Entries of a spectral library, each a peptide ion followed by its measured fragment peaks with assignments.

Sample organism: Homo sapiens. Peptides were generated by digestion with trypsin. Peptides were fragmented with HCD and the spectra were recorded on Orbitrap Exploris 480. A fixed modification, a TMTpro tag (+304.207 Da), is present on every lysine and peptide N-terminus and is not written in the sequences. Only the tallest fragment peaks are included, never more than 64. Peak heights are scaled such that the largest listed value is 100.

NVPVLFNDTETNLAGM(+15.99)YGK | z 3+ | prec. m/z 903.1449
110.071  14%, 120.081  58% imm F, 136.076  20% imm Y, 155.082  6%, 159.092  6%, 175.119  30%
197.129  8% internal-VP, 200.139  9% internal-NL-28, 213.087  7% internal-TE-18, 216.098  14% internal-TN, 228.135  7% internal-NL, 230.077  8% internal-ND
230.170  28%, 231.097  6% internal-TE, 233.180  8%, 244.093  11%, 305.214  24% whole tag, 308.193  9%
310.212  7% internal-PVL, 313.115  8% internal-NDT-18, 323.226  9%, 329.182  7% internal-TNL, 331.125  8% internal-NDT, 376.252  20%
377.145  12% internal-FND, 388.287  12%, 418.299  8%, 419.257  48% b1, 451.266  7%, 451.320  45% y1
461.233  14%, 490.331  25% a2, 504.310  26%, 508.342  50% y2, 518.326  100% b2, 564.405  10%
591.342  21%, 605.396  7%, 636.343  6%, 652.862  7%, 671.405  32% y3, 678.375  14%
686.452  16% a4, 693.368  22%, 693.447  8%, 706.371  11%, 714.447  79% b4, 754.444  8% y4-64
806.452  31%, 811.462  30% y5-64, 827.531  70% b5, 875.459  19% y5, 882.499  24% y6-64, 921.467  31%
946.500  16% y6, 974.599  24% b6, 992.497  26%, 1068.547  28%, 1088.644  7% b7, 1091.560  13%
1181.633  7%, 1203.671  11% b8, 1552.782  10%, 2469.017  7%
Est. probability: 0.99